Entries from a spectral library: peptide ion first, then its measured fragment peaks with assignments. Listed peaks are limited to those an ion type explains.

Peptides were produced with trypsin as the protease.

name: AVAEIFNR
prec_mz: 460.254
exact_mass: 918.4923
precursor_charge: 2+
mz: [72.081, 86.096, 102.055, 120.081, 143.118, 171.113, 173.092, 175.119, 201.087, 242.149, 289.162, 314.170, 436.230, 549.313, 678.358, 749.392]
intensity: [100, 18, 2, 6, 68, 27, 7, 8, 11, 3, 3, 3, 11, 16, 7, 24]
label: ["Imm-V", "Imm-L/I", "Imm-E", "Imm-F", "a2", "b2", "int(AE-CO)", "y1", "int(AE)", "b3", "y2", "int(AEI)", "y3", "y4", "y5", "y6"]
Chance of being right: 99%